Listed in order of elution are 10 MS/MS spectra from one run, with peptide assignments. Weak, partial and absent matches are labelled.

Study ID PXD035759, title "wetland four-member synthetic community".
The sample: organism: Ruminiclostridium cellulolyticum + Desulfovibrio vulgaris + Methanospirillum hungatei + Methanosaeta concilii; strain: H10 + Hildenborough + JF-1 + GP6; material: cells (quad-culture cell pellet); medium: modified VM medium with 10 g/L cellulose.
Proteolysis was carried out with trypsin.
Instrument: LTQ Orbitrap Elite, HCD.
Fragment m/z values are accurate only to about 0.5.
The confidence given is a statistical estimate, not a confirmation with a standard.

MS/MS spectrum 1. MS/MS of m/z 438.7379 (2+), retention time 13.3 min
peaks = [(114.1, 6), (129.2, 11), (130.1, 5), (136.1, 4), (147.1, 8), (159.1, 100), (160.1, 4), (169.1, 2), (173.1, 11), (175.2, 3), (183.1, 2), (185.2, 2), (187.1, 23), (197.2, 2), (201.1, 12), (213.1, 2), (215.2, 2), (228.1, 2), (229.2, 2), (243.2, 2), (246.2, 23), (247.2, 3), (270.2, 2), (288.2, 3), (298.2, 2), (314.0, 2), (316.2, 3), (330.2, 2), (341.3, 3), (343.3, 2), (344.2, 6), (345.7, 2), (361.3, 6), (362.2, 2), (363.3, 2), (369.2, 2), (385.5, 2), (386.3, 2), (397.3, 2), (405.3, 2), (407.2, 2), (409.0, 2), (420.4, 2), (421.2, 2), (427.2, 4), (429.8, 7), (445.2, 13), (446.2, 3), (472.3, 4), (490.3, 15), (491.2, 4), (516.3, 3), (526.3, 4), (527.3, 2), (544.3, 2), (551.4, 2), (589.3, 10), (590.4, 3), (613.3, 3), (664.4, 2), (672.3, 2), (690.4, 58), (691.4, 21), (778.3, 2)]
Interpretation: SVTVQ[Deamidated]DVK
Confidence: high, 99%
PTMs: deamidation on Q5
Elemental formula: C37H65N9O15
Precursor error: +1.4 ppm
Share of listed intensity explained: 71%
Fragment annotation: 147.1: y1, 246.2: y2, 361.3: y3, 490.3: y4, 589.3: y5, 690.4: y6, 187.1: b2, 288.2: b3, 516.3: b5, 129.2: y1-H2O, 344.2: y3-NH3, 472.3: y4-H2O, 672.3: y6-H2O, 270.2: b3-H2O, 369.2: b4-H2O, 613.3: b6-H2O, 159.1: a2, 429.8: parent-H2O++, 362.2: y3 iso1, 491.2: y4 iso1, 590.4: y5 iso1, 691.4: y6 iso1

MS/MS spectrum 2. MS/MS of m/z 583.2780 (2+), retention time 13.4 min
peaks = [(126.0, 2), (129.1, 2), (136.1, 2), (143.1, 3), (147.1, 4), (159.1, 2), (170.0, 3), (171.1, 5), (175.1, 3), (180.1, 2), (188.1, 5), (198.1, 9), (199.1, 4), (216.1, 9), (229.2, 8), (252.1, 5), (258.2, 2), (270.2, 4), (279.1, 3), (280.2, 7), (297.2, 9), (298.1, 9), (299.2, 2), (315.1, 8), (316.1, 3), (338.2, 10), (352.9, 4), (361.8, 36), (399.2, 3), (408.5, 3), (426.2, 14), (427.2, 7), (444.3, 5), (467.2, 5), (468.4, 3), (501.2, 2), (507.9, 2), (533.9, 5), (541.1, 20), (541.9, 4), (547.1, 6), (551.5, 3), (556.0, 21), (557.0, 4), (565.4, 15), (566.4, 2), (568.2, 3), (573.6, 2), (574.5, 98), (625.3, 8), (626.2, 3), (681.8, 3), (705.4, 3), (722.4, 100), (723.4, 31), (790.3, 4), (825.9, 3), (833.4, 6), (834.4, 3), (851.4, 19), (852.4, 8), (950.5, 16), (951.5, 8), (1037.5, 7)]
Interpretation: QSVEPGTEYR
Confidence: high, 99%
PTMs: none
Elemental formula: C49H76N14O19
Precursor error: +0.3 ppm
Share of listed intensity explained: 68%
Fragment annotation: 175.1: y1, 338.2: y2, 467.2: y3, 568.2: y4, 625.3: y5, 722.4: y6, 361.8: y6++, 851.4: y7, 950.5: y8, 1037.5: y9, 216.1: b2, 444.3: b4, 705.4: y6-NH3, 833.4: y7-H2O, 198.1: b2-H2O, 297.2: b3-H2O, 426.2: b4-H2O, 188.1: a2, 574.5: parent-H2O++, 136.1: immonium Y, 626.2: y5 iso1, 723.4: y6 iso1, 852.4: y7 iso1, 951.5: y8 iso1

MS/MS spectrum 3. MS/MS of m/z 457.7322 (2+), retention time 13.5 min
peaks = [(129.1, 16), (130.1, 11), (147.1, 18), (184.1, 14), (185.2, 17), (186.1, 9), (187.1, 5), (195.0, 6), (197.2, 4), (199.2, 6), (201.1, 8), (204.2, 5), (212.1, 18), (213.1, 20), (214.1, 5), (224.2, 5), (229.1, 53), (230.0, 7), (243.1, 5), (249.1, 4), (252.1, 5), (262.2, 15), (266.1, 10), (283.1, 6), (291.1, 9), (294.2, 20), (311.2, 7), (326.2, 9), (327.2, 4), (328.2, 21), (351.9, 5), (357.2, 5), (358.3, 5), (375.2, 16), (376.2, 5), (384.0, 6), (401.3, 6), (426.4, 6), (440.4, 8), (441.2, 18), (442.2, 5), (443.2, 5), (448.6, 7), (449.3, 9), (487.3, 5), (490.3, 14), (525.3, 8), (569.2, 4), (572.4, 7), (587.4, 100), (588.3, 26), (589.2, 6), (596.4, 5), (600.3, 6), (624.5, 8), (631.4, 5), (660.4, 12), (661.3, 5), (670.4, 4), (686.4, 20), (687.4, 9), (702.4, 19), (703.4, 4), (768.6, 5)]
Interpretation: NNVPN[Deamidated]IDK
Confidence: high, 98%
PTMs: deamidation on N5
Elemental formula: C38H63N11O15
Precursor error: -0.7 ppm
Share of listed intensity explained: 52%
Fragment annotation: 147.1: y1, 262.2: y2, 375.2: y3, 490.3: y4, 587.4: y5, 294.2: y5++, 686.4: y6, 229.1: b2, 328.2: b3, 129.1: y1-H2O, 357.2: y3-H2O, 569.2: y5-H2O, 212.1: b2-NH3, 311.2: b3-NH3, 201.1: a2, 376.2: y3 iso1, 588.3: y5 iso1, 687.4: y6 iso1

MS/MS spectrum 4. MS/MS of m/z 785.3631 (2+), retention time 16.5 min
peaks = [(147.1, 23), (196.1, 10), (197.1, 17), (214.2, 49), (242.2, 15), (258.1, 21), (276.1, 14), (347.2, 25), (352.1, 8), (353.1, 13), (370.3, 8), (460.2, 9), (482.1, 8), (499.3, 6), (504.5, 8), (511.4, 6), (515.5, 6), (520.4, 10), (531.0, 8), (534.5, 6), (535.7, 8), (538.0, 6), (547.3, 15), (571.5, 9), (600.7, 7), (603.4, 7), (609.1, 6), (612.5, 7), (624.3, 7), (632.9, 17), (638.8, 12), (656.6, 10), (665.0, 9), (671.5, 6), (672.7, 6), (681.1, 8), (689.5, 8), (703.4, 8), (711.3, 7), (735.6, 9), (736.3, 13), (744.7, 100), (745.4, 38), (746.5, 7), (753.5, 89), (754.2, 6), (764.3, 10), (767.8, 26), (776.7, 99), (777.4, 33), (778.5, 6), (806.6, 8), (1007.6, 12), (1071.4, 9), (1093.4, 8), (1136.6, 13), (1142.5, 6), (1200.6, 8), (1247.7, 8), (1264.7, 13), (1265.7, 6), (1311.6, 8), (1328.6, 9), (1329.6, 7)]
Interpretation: QIQEGADM[Oxidation]QALAEK with a sodium ion in place of a proton (+21.982 Da); the site is not settled
Confidence: fairly high, 90%
Fragment annotation: 147.1: y1, 276.1: y2, 347.2: y3, 460.2: y4, 806.6: y7, 1071.4: y10, 1200.6: y11, 1328.6: y12, 665.0: y12++, 242.2: b2, 370.3: b3, 499.3: b4, 764.3: b7, 258.1: y2-H2O, 1311.6: y12-NH3, 352.1: b3-H2O, 353.1: b3-NH3, 482.1: b4-NH3, 1093.4: b10-NH3, 214.2: a2, 736.3: a7, 776.7: parent-H2O++, 1329.6: y12 iso1

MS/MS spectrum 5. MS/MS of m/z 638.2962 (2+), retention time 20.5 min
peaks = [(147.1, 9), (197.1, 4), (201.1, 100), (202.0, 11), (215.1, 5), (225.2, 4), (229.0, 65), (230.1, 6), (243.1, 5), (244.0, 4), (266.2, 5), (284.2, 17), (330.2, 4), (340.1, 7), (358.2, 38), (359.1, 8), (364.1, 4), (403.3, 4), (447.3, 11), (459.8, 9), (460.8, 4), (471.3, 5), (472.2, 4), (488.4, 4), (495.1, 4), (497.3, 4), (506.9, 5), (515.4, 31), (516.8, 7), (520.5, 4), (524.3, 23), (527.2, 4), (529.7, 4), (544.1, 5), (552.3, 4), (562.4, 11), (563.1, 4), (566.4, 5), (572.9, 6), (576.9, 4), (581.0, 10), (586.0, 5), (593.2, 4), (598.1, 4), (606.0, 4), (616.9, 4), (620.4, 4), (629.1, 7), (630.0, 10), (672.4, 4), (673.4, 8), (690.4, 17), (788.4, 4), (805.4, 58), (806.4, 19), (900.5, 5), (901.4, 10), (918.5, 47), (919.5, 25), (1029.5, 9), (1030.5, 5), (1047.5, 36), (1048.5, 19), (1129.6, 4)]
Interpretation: DLELDQDYHK
Confidence: high, 99%
PTMs: none
Elemental formula: C55H82N14O21
Precursor error: -0.0 ppm
Share of listed intensity explained: 79%
Fragment annotation: 147.1: y1, 284.2: y2, 447.3: y3, 562.4: y4, 690.4: y5, 805.4: y6, 403.3: y6++, 918.5: y7, 459.8: y7++, 1047.5: y8, 524.3: y8++, 581.0: y9++, 229.0: b2, 358.2: b3, 471.3: b4, 1129.6: b9, 266.2: y2-H2O, 672.4: y5-H2O, 673.4: y5-NH3, 788.4: y6-NH3, 900.5: y7-H2O, 901.4: y7-NH3, 1029.5: y8-H2O, 515.4: y8-H2O++, 340.1: b3-H2O, 201.1: a2, 330.2: a3, 359.1: b3 iso1, 806.4: y6 iso1, 919.5: y7 iso1, 1048.5: y8 iso1

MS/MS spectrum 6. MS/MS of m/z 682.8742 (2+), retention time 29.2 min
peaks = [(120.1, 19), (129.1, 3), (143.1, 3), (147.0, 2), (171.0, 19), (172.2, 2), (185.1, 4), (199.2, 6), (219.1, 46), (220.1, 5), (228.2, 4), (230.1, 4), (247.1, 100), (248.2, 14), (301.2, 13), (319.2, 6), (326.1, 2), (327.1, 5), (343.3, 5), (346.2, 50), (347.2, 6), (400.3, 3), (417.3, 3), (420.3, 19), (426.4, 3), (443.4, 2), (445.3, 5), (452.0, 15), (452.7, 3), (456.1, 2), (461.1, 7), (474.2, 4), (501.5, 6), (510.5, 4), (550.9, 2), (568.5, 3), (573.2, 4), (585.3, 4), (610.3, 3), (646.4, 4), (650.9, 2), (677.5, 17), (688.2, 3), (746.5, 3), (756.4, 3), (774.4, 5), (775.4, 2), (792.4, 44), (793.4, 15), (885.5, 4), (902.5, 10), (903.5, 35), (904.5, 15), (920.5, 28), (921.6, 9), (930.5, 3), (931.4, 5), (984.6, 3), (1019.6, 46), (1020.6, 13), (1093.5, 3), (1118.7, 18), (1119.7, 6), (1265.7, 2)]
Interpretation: VFVVQN[Deamidated]GSITATK
Confidence: high, 99%
PTMs: deamidation on N6
Elemental formula: C61H101N15O20
Precursor error: -0.6 ppm
Share of listed intensity explained: 80%
Fragment annotation: 147.0: y1, 248.2: y2, 319.2: y3, 420.3: y4, 677.5: y7, 792.4: y8, 920.5: y9, 1019.6: y10, 510.5: y10++, 1118.7: y11, 1265.7: y12, 247.1: b2, 346.2: b3, 445.3: b4, 129.1: y1-H2O, 301.2: y3-H2O, 774.4: y8-H2O, 902.5: y9-H2O, 903.5: y9-NH3, 452.0: y9-H2O++, 219.1: a2, 417.3: a4, 120.1: immonium F, 793.4: y8 iso1, 904.5: y9-NH3 iso1, 921.6: y9 iso1, 1020.6: y10 iso1, 1119.7: y11 iso1

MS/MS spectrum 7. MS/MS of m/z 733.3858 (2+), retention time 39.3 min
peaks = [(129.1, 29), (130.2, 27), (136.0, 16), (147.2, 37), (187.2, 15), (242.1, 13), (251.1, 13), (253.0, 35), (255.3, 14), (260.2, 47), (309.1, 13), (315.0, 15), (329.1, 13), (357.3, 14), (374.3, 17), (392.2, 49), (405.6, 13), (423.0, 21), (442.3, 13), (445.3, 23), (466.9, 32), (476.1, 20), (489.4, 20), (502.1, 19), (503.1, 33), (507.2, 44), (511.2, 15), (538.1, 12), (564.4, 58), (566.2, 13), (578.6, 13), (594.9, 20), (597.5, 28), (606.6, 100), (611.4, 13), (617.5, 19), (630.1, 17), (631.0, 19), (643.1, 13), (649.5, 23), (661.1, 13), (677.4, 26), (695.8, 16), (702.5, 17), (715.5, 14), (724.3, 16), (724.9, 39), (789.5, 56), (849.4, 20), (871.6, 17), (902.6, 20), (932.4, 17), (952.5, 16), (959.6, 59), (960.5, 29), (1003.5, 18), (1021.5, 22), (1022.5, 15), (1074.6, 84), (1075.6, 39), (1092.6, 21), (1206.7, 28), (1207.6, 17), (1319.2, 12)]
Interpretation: [Formyl]-LLHDGIGDTAANLK
Confidence: fairly high, 85%
Runners-up: another sequence or form (very low, 15%)
PTMs: formylation on the N-terminus
Elemental formula: C63H104N18O22
Precursor error: -0.1 ppm
Share of listed intensity explained: 60%
Fragment annotation: 147.2: y1, 260.2: y2, 374.3: y3, 445.3: y4, 617.5: y6, 789.5: y8, 902.6: y9, 959.6: y10, 1074.6: y11, 606.6: y12++, 255.3: b2, 392.2: b3, 507.2: b4, 564.4: b5, 677.4: b6, 849.4: b8, 1021.5: b10, 1092.6: b11, 1206.7: b12, 129.1: y1-H2O, 357.3: y3-NH3, 932.4: b9-H2O, 1003.5: b10-H2O, 649.5: a6, 724.3: parent-H2O++, 960.5: y10 iso1, 1022.5: b10 iso1, 1075.6: y11 iso1, 1207.6: b12 iso1

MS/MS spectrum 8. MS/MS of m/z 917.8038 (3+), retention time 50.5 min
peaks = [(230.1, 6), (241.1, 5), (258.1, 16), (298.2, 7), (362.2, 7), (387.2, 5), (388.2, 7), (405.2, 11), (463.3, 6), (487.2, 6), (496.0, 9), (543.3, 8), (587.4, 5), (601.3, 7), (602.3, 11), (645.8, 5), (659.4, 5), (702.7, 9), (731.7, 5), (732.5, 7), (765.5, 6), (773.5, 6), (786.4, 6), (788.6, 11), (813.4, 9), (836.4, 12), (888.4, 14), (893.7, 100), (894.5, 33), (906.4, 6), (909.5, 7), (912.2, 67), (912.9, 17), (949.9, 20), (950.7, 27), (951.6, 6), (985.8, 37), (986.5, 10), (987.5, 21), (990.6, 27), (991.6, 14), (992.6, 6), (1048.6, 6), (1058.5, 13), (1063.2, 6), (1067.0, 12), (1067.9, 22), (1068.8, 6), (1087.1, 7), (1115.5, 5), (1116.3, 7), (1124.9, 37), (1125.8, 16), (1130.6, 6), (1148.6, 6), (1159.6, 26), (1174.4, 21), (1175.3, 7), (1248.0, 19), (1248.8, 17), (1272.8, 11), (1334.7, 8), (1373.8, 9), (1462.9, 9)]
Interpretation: QEFVDYALPLIQGESAPPKED[Dehydrated]GLPR
Confidence: low, 50%
Runners-up: QEFVDYALPLIQGESAPPKE[Dehydrated]DGLPR (very low, 30%); another sequence or form (very low, 20%)
Same sequence; the site is what is uncertain.
Fragment annotation, assuming the first: 990.6: y9, 496.0: y9++, 1148.6: y11, 1334.7: y13, 1462.9: y14, 788.6: y15++, 949.9: y18++, 985.8: y19++, 1067.0: y20++, 1124.9: y21++, 1174.4: y22++, 1248.0: y23++, 258.1: b2, 405.2: b3, 1130.6: y11-H2O, 241.1: b2-NH3, 387.2: b3-H2O, 388.2: b3-NH3, 487.2: b4-NH3, 601.3: b5-H2O, 602.3: b5-NH3, 765.5: b6-NH3, 1159.6: b10-NH3, 1272.8: b11-NH3, 230.1: a2, 893.7: y17++ or y8, 912.2: parent-H2O+++, 991.6: y9 iso1

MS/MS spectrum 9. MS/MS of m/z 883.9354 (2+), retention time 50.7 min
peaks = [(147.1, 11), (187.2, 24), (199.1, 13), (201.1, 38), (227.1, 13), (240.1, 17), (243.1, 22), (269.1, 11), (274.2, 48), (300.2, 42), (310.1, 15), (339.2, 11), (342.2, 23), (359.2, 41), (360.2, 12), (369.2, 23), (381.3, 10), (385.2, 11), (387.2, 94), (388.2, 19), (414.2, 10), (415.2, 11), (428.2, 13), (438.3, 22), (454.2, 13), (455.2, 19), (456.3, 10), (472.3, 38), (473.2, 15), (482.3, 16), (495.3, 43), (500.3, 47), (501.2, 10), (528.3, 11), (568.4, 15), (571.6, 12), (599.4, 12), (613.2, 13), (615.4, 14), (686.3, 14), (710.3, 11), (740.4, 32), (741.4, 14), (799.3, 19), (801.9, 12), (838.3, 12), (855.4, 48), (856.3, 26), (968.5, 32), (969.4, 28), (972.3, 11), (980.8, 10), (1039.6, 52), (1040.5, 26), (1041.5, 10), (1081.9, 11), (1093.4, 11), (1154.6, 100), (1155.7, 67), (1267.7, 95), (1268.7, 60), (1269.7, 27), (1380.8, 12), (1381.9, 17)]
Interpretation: LSGEILDAIN[Deamidated]NMGGAYK
Confidence: medium, 65%
Runners-up: LSGEILDAINN[Deamidated]MGGAYK (very low, 30%)
Same sequence; the site is what is uncertain.
Fragment annotation, assuming the first: 147.1: y1, 310.1: y2, 381.3: y3, 438.3: y4, 495.3: y5, 740.4: y7, 855.4: y8, 428.2: y8++, 968.5: y9, 1039.6: y10, 1154.6: y11, 1267.7: y12, 1380.8: y13, 201.1: b2, 387.2: b4, 500.3: b5, 240.1: b3-H2O, 369.2: b4-H2O, 482.3: b5-H2O, 359.2: a4, 388.2: b4 iso1, 501.2: b5 iso1, 741.4: y7 iso1, 856.3: y8 iso1, 1040.5: y10 iso1, 1155.7: y11 iso1, 1268.7: y12 iso1

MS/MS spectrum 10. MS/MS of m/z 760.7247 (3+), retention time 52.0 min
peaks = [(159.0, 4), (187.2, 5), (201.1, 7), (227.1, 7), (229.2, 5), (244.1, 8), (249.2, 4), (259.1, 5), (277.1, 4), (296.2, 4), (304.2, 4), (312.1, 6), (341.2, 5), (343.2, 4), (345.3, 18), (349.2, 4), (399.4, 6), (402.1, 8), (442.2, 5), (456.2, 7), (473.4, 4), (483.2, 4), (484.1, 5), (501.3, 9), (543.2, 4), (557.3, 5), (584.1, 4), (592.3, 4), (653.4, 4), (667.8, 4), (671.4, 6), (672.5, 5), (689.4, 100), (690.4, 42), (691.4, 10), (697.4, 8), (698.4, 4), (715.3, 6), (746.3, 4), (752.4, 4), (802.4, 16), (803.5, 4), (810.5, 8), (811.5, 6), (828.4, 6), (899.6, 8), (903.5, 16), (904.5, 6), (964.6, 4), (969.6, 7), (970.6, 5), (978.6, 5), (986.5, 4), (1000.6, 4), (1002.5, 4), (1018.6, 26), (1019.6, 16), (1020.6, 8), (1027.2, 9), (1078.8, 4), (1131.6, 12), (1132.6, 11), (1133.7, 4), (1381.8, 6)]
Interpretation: GTNEVTLLASYLN[Deamidated]TLPENTTK
Confidence: high, 98%
PTMs: deamidation on N13
Elemental formula: C99H162N24O37
Precursor error: -0.4 ppm
Share of listed intensity explained: 64%
Fragment annotation: 349.2: y3, 592.3: y5, 689.4: y6, 345.3: y6++, 802.4: y7, 903.5: y8, 1018.6: y9, 1131.6: y10, 1381.8: y12, 159.0: b2, 402.1: b4, 501.3: b5, 715.3: b7, 828.4: b8, 899.6: b9, 986.5: b10, 671.4: y6-H2O, 483.2: b5-H2O, 697.4: b7-H2O, 810.5: b8-H2O, 690.4: y6 iso1, 803.5: y7 iso1, 904.5: y8 iso1, 1019.6: y9 iso1, 1132.6: y10 iso1